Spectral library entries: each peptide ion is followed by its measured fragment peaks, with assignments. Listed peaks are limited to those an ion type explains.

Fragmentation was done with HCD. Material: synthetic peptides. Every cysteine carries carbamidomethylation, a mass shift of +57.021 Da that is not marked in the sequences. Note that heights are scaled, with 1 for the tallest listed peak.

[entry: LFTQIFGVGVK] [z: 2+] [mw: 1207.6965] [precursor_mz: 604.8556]
# m/z	intensità	assegnazione
120.081	1.00	immonium F
129.102	0.19	y(1)-H2O
130.086	0.12	y(1)-NH3
147.113	0.26	y(1)
212.103	0.09	int. TQ-H2O
221.128	0.07	int. FT-CO
230.114	0.39	int. TQ
231.114	0.08	int. FT-H2O
233.165	0.98	a(2)
246.181	0.07	y(2)
249.124	0.07	int. FT
261.160	0.36	b(2)
285.192	0.07	y(3)-H2O
303.203	0.40	y(3)
313.186	0.07	int. GVGV
318.181	0.07	int. IFG
343.198	0.12	int. TQI
362.207	0.05	b(3)
402.271	0.13	y(4)
459.293	0.43	y(5)
472.252	0.06	b(4)-H2O
539.310	0.07	y(10)-H2O 2+
719.445	0.51	y(7)
830.481	0.17	y(8)-NH3
847.505	0.15	y(8)
948.552	0.36	y(9)
1095.621	0.06	y(10)
Est. probability: 99%